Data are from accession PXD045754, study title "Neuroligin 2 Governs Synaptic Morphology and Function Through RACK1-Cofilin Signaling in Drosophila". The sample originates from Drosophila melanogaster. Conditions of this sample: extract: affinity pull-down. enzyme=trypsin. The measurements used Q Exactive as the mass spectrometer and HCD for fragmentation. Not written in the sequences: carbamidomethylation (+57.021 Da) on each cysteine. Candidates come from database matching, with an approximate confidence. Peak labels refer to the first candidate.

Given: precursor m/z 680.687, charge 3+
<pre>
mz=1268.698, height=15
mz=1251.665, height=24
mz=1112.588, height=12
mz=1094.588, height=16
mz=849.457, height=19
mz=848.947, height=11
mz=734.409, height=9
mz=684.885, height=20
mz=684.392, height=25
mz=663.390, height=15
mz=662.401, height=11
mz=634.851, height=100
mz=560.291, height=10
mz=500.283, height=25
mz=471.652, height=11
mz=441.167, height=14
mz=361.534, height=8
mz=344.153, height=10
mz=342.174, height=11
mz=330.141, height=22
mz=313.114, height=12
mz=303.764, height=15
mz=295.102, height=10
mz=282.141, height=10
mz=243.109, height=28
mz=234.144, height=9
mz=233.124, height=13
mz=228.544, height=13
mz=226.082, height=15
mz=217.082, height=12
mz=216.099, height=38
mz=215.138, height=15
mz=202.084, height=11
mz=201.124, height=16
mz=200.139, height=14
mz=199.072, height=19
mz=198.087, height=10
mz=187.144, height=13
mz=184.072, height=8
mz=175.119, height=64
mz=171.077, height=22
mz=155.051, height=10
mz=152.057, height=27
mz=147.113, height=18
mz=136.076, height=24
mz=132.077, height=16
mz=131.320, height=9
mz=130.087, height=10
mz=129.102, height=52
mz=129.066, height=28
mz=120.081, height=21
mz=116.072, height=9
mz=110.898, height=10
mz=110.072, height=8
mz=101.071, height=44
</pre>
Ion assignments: 175.119 is y(1) +R | 500.283 is y(4) +PVE | 1268.698 is y(11) | 634.851 is y(11)++ | 684.392 is y(12)++ +V | 848.947 is y(15)++ +SNQ | 216.099 is b(2) +TN | 344.153 is b(3) +Q | 1251.665 is y(11)-NH3 | 198.087 is b(2)-H2O | 199.072 is b(2)-NH3 | 330.141 is int. NQS | 101.071 is imm(Q)
Ranked matches:
* TNQSNQVPTTLEARPVER, probable, 90%
Chemical formula: C84H142N28O31; Monoisotopic mass: 2039.0396 Da; Matched intensity: 39%; Bonds covered: 6 of 17; Source protein: Lethal(2) giant larvae protein (l(2)gl, P08111); Observed mass: 2039.039 Da; Order not fixed by the main ion series: T1-N2, S4-Q6, P8-R14, P15-E17